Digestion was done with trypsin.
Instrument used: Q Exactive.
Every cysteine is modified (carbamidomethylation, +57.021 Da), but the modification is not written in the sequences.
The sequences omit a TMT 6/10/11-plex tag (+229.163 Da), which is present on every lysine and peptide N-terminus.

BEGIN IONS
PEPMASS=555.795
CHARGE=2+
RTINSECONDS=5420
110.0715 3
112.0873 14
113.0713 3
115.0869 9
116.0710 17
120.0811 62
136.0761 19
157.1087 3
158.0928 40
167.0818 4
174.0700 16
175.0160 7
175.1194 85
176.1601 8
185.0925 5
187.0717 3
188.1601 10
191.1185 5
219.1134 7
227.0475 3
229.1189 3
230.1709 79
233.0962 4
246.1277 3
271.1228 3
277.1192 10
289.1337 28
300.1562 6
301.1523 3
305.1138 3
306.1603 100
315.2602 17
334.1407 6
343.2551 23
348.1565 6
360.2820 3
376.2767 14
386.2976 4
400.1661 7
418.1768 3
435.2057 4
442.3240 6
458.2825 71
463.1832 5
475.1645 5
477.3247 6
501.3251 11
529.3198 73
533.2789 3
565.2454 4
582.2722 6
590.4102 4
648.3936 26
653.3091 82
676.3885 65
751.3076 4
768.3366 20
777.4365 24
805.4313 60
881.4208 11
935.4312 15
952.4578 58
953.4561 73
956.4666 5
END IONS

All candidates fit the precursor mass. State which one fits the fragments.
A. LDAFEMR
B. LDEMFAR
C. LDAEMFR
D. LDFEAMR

Answer: A

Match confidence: 0.99
Interpreted peaks:
R-NH3 immonium	112.0873
F immonium	120.0811
y1-H2O	157.1087
y1-NH3	158.0928
y1	175.1194
DA internal	187.0717
AF-CO internal	191.1185
AF internal	219.1134
whole tag	230.1709
FE internal	277.1192
y2-NH3	289.1337
y2	306.1603
a1	315.2602
DAF internal	334.1407
b1	343.2551
AFE internal	348.1565
y3-NH3	418.1768
y3	435.2057
b2	458.2825
DAFE internal	463.1832
a3	501.3251
b3	529.3198
y4-NH3	565.2454
y4	582.2722
a4	648.3936
y5	653.3091
b4	676.3885
y6-NH3	751.3076
y6	768.3366
a5	777.4365
b5	805.4313